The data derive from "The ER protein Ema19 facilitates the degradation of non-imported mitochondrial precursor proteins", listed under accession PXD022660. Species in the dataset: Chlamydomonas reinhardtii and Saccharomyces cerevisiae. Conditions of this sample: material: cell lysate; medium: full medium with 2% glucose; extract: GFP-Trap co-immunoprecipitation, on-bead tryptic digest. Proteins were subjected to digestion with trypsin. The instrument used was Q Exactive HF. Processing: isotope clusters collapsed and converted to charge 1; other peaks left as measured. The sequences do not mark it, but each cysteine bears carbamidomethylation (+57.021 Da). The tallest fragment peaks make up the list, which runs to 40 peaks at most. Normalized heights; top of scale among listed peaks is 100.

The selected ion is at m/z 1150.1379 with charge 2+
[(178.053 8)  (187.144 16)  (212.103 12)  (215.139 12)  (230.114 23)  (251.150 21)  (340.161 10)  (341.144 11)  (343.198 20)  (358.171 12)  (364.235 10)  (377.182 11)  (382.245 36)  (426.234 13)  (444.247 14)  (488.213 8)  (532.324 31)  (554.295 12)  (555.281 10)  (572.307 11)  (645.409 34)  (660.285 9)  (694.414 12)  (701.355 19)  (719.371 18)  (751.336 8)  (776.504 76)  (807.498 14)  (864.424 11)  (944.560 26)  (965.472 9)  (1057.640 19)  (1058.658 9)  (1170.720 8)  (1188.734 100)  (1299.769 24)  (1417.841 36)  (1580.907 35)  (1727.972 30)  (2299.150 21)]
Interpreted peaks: [(1188.734, "y11"), (776.504, "y7"), (1417.841, "y13"), (382.245, "y3"), (1580.907, "y14"), (645.409, "internal PALIHI"), (532.324, "internal PALIH"), (1727.972, "y15"), (1299.769, "y12-NH3"), (230.114, "internal QT"), (251.150, "internal IH"), (343.198, "b3"), (701.355, "b6-H2O"), (719.371, "b6"), (187.144, "a2"), (444.247, "b4"), (426.234, "b4-H2O"), (358.171, "internal QTQ"), (215.139, "b2"), (212.103, "internal QT-H2O"), (554.295, "b5-H2O"), (572.307, "b5"), (864.424, "b7-H2O"), (377.182, "internal TQF"), (340.161, "internal QTQ-H2O"), (555.281, "b5-NH3"), (364.235, "y3-H2O"), (965.472, "b8-H2O"), (1170.720, "y11-H2O")]
Candidate sequences:
1. TLQTQFYTQPTTLPALIHIL | 0.90
Mods: none; Formula: C108H171N25O30; Mass error: -0.5 ppm; Bonds covered: 9 of 19; Protein: Importin subunit beta-4 (KAP123, P40069); Taxon: Saccharomyces cerevisiae; Specificity: one end was not made by the enzyme; Order not fixed by the main ion series: T1-L2, T8-Q9, P10-L13, P14-I17, H18-L20